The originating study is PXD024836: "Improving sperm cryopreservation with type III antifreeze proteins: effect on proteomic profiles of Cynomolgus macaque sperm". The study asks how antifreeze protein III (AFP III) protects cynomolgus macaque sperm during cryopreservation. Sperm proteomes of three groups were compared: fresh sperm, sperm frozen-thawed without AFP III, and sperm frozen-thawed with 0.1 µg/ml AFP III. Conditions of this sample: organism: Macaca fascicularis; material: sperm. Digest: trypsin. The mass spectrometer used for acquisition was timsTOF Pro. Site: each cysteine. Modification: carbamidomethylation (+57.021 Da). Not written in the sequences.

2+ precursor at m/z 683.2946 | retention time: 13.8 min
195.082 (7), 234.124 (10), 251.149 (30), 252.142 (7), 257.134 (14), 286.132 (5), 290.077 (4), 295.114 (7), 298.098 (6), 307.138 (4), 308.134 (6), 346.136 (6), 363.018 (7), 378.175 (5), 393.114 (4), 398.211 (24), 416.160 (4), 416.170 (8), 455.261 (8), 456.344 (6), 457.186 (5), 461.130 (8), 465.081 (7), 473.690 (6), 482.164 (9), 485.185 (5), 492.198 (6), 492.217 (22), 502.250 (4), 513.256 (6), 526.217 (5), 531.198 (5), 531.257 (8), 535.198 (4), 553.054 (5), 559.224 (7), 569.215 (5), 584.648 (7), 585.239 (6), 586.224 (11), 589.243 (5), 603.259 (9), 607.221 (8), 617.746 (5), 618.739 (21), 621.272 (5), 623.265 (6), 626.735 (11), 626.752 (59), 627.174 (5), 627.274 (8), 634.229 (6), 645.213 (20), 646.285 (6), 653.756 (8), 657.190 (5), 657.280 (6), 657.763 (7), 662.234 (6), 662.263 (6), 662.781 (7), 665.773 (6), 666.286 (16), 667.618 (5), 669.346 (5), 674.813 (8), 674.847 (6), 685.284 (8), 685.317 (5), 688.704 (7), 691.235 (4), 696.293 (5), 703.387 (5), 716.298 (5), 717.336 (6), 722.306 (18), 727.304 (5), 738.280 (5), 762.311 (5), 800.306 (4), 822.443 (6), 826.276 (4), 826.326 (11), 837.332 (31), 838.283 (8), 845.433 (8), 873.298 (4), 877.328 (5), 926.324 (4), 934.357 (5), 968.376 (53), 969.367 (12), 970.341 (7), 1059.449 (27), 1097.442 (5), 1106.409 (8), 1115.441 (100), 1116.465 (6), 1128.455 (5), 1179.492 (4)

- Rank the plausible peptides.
  LHFMDTENACK
Posterior probability: 99%

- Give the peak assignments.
  307.138 -> y2, 378.175 -> y3, 492.217 -> y4, 621.272 -> y5, 722.306 -> y6, 837.332 -> y7, 968.376 -> y8, 1115.441 -> y9, 626.752 -> y10++, 251.149 -> b2, 398.211 -> b3, 1059.449 -> b9, 603.259 -> y5-H2O, 1097.442 -> y9-H2O, 617.746 -> y10-H2O++, 727.304 -> b6-H2O, 416.170 -> int(HFM), 531.198 -> int(HFMD)

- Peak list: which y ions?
  y2, y3, y4, y5, y6, y7, y8, y9 and y10.

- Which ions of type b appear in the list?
  b2, b3 and b9.

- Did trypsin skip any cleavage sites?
  Count: 0.

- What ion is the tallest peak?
  m/z 1115.441 is assigned as y9, that is, the last 9 residues (FMDTENACK), charge 1+.